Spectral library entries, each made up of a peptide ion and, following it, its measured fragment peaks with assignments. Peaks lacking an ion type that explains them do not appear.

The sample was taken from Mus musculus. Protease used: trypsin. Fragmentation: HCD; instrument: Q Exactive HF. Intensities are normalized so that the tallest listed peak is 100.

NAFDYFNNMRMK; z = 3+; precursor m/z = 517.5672
(104.053, 6) <immonium M>
(120.081, 100) <immonium F>
(129.102, 26) <y1-H2O>
(130.086, 24) <y1-NH3>
(136.076, 42) <immonium Y>
(147.113, 36) <y1>
(158.092, 25) <a2>
(186.088, 10) <b2>
(397.194, 6) <y6(2+)>
(470.728, 11) <y7(2+)>
(552.258, 11) <y8(2+)>
(565.297, 6) <y4>
(609.771, 13) <y9(2+)>
(679.335, 9) <y5>
(683.305, 7) <y10(2+)>
(776.354, 6) <y6-NH3>
(793.381, 20) <y6>
(940.447, 15) <y7>
(1103.505, 6) <y8>
Confidence in the match: almost certain

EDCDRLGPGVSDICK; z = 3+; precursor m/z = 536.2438
(102.055, 39) <a1>
(129.102, 68) <y1-H2O>
(130.086, 55) <y1-NH3>
(147.113, 100) <y1>
(227.066, 14) <b2-H2O>
(250.121, 27) <y2>
(363.205, 18) <y3>
(409.707, 33) <y8(2+)>
(478.234, 11) <y4>
(565.265, 47) <y5>
(601.201, 52) <b5-H2O>
(681.832, 31) <y13(2+)>
(714.288, 15) <b6-H2O>
(721.354, 41) <y7>
(771.306, 67) <b7-H2O>
(925.381, 30) <b9-H2O>
Confidence in the match: almost certain

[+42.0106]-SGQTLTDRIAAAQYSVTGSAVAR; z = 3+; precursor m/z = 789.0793
(101.071, 16) <immonium Q>
(102.055, 6) <a1>
(136.076, 41) <immonium Y>
(143.082, 11) <internal AA>
(169.061, 6) <b2-H2O>
(175.119, 13) <y1>
(186.087, 23) <internal GQ>
(200.103, 17) <internal AQ>
(246.156, 8) <y2>
(251.103, 6) <internal YS>
(271.139, 10) <internal AAQ>
(297.119, 7) <b3-H2O>
(315.130, 11) <b3>
(398.166, 20) <b4-H2O>
(416.176, 20) <b4>
(451.222, 12) <b8(2+)>
(503.294, 13) <y5>
(507.764, 9) <b9(2+)>
(511.253, 14) <b5-H2O>
(534.273, 6) <b10-H2O(2+)>
(543.283, 25) <b10(2+)>
(560.315, 67) <y6>
(560.789, 10) <y11-H2O(2+)>
(578.801, 21) <b11(2+)>
(614.321, 8) <b12(2+)>
(661.362, 100) <y7>
(759.880, 7) <b14(2+)>
(760.429, 46) <y8>
(847.463, 89) <y9>
(901.441, 16) <b8>
(918.984, 15) <y18(2+)>
(919.483, 21) <y18(2+) 13C>
(975.520, 16) <y19(2+)>
(1010.523, 56) <y10>
(1014.517, 19) <b9>
(1017.530, 7) <y20-NH3(2+)>
(1026.045, 11) <y20(2+)>
(1026.552, 22) <y20(2+) 13C>
(1085.557, 33) <b10>
(1087.546, 7) <b22-NH3(2+)>
(1138.592, 14) <y11>
(1156.593, 29) <b11>
(1199.629, 6) <a12>
(1209.621, 7) <y12>
(1227.635, 35) <b12>
(1355.693, 27) <b13>
Confidence in the match: highly likely

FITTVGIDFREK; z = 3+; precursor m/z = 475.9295
(102.056, 4) <immonium E>
(120.081, 100) <immonium F>
(129.102, 18) <y1-H2O>
(130.086, 19) <y1-NH3>
(147.113, 18) <y1>
(157.097, 6) <internal VG>
(173.128, 17) <internal TV-CO>
(175.108, 12) <internal TT-CO>
(183.113, 5) <internal TV-H2O>
(185.092, 12) <internal TT-H2O>
(201.123, 16) <internal TV>
(203.102, 15) <internal TT>
(215.140, 4) <internal IT>
(229.119, 7) <internal ID>
(233.165, 55) <a2>
(258.145, 5) <y2-H2O>
(290.165, 5) <y4(2+)>
(359.194, 4) <internal TTVG>
(432.735, 9) <y7(2+)>
(482.268, 11) <y8(2+)>
(579.324, 24) <y4>
(583.317, 5) <y10(2+)>
(694.352, 25) <y5>
(807.431, 4) <y6>
(864.454, 37) <y7>
(963.521, 15) <y8>
Confidence in the match: almost certain

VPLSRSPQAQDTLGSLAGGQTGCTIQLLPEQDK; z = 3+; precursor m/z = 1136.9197
(355.161, 3) <internal PEQ>
(373.172, 3) <y3-NH3>
(390.198, 6) <y3>
(470.188, 6) <internal PEQD>
(553.345, 4) <b5>
(598.285, 3) <y5-H2O>
(599.274, 3) <y5-NH3>
(616.293, 100) <y5>
(631.825, 4) <b12-H2O(2+)>
(640.374, 4) <b6>
(640.830, 4) <b12(2+)>
(697.371, 3) <b13(2+)>
(711.367, 4) <y6-H2O>
(725.883, 3) <b14(2+)>
(729.379, 20) <y6>
(760.397, 8) <b15-H2O(2+)>
(769.401, 4) <b15(2+)>
(816.937, 4) <b16-H2O(2+)>
(842.463, 8) <y7>
(852.956, 3) <b17-NH3(2+)>
(861.458, 4) <b17(2+)>
(865.487, 5) <b8>
(936.525, 5) <b9>
(953.495, 5) <y8-NH3>
(970.524, 7) <y8>
(1064.573, 5) <b10>
(1083.589, 3) <y9>
(1179.610, 6) <b11>
(1184.638, 3) <y10>
(1211.614, 3) <b25-NH3(2+)>
(1280.653, 3) <b12>
(1344.679, 8) <y12>
(1393.728, 6) <b13>
(1445.734, 6) <y13>
(1450.767, 3) <b14>
(1631.790, 3) <b32(2+)>
(1687.822, 6) <y16>
(1721.904, 3) <b17>
(1722.906, 4) <b17 13C>
(1758.850, 3) <y17>
Confidence in the match: almost certain